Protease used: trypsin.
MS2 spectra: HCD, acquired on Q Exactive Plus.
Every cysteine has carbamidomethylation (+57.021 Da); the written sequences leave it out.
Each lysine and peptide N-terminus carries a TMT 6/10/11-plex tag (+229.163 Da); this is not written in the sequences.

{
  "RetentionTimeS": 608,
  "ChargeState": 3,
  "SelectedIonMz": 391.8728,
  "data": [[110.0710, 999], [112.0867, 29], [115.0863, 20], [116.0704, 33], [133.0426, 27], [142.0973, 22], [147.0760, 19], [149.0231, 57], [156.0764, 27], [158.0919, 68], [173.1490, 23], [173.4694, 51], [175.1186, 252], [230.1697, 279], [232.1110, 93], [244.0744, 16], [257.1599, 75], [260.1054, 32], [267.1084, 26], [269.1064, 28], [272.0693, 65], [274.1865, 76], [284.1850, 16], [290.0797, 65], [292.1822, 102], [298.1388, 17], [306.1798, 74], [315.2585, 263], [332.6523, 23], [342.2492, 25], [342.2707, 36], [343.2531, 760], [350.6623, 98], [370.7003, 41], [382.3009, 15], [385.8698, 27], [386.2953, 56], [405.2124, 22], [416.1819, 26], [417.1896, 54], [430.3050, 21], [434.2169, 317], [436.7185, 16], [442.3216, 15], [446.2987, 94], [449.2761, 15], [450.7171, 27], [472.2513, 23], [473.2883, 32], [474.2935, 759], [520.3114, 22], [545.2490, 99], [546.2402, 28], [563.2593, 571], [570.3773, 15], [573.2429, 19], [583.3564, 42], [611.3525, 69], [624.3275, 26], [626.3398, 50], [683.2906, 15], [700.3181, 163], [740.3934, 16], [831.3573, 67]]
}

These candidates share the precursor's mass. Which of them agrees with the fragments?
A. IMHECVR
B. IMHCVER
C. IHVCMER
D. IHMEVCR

Best fit: A

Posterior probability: 99%
Annotated peaks: 175.1186 is y1 +R, 274.1865 is y2 +V, 434.2169 is y3 +C, 563.2593 is y4 +E, 700.3181 is y5 +H, 350.6623 is y5++, 831.3573 is y6 +M, 416.1819 is y6++, 343.2531 is b1 +I, 474.2935 is b2 +M, 611.3525 is b3 +H, 306.1798 is b3++, 740.3934 is b4 +E, 370.7003 is b4++, 450.7171 is b5++ +C, 158.0919 is y1-NH3, 257.1599 is y2-NH3, 417.1896 is y3-NH3, 545.2490 is y4-H2O, 683.2906 is y5-NH3, 315.2585 is a1, 446.2987 is a2, 583.3564 is a3, 385.8698 is p-H2O+++, 232.1110 is internal CV-CO, 260.1054 is internal CV, 267.1084 is internal HE, 269.1064 is internal MH, 272.0693 is internal EC-H2O, 290.0797 is internal EC, 110.0710 is imm H, 112.0867 is imm R-NH3, 133.0426 is imm C(cam), 230.1697 is tag ion